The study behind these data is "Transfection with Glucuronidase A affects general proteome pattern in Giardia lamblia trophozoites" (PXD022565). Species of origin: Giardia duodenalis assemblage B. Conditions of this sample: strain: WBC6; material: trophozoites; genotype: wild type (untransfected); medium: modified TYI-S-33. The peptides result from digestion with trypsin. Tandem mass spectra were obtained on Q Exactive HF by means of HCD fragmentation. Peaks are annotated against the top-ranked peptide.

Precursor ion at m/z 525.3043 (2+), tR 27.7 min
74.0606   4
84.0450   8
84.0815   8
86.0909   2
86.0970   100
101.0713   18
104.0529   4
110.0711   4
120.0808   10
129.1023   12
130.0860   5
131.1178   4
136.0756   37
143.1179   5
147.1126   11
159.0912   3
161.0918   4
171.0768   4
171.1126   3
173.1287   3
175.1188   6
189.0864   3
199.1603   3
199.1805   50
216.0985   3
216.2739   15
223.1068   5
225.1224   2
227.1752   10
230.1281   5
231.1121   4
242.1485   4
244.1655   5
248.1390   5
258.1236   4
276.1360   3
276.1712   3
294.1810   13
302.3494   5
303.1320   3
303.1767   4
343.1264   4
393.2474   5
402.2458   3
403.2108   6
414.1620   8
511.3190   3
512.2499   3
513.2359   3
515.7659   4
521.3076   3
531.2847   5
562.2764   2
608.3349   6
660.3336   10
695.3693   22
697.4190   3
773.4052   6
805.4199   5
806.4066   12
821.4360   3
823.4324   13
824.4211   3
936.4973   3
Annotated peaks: y1 +K 147.1126, y2 +F 294.1810, y3 +V 393.2474, y5 +GA 521.3076, y6 +S 608.3349, y7 +S 695.3693, y8 +Q 823.4324, y9 +L 936.4973, b2 +LL 227.1752, y1-H2O 129.1023, y1-NH3 130.0860, y2-H2O 276.1712, y8-H2O 805.4199, y8-NH3 806.4066, y8-H2O^2+ 403.2108, a2 199.1805, int(AV-CO) 143.1179, int(AV) 171.1126, int(QS) 216.0985, int(LQ) 242.1485, int(QSS) 303.1320, imm Q-NH3 84.0450, imm K-NH3 84.0815, imm L/I 86.0970, imm Q 101.0713, imm F 120.0808
Proposed peptides:
1. LLQSSGAVFK | 99%
Molecular formula: C48H80N12O14
Theoretical neutral mass: 1048.5917 Da
Precursor mass error: +2.2 ppm
Cleavages seen: 8 of 9
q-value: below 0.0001